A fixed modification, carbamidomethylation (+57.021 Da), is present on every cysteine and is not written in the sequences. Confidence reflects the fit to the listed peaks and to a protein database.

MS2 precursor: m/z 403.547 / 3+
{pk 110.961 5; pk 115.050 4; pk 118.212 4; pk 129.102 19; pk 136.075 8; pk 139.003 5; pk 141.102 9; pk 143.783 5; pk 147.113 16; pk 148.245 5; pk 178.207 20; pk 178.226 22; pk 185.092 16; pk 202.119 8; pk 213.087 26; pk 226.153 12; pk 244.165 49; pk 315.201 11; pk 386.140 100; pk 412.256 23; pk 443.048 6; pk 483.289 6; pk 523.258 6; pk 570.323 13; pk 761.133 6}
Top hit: PDPSK[+114.0429]SAPAPK (confidence 0.99)
Modifications: a diglycine remnant of ubiquitin on K5; Molecular formula: C52H85N15O18; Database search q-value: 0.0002; Species: Homo sapiens; Neutral mass: 1207.619 Da; Stretches of unproven order: P1-D2, P3-K5
Annotation:
{pk 110.961 5 [unassigned]; pk 115.050 4 [unassigned]; pk 118.212 4 [unassigned]; pk 129.102 19 [y1-H2O]; pk 136.075 8 [unassigned]; pk 139.003 5 [unassigned]; pk 141.102 9 [unassigned]; pk 143.783 5 [unassigned]; pk 147.113 16 [y1]; pk 148.245 5 [unassigned]; pk 178.207 20 [unassigned]; pk 178.226 22 [unassigned]; pk 185.092 16 [a2]; pk 202.119 8 [unassigned]; pk 213.087 26 [b2]; pk 226.153 12 [y2-H2O]; pk 244.165 49 [y2]; pk 315.201 11 [y3]; pk 386.140 100 [unassigned]; pk 412.256 23 [y4]; pk 443.048 6 [unassigned]; pk 483.289 6 [y5]; pk 523.258 6 [unassigned]; pk 570.323 13 [y6]; pk 761.133 6 [unassigned]}

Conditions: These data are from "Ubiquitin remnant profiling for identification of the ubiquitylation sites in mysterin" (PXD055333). The sample was sourced from Homo sapiens. Conditions of this sample: strain: HEK293T; material: cells; genotype: mysterin RING finger and RZ finger mutant (H4014N/H4509A) overexpression; extract: K-ε-GG ubiquitin remnant peptide enrichment. Digestion protease: trypsin. Acquisition details: instrument Orbitrap Fusion Lumos, fragmentation HCD.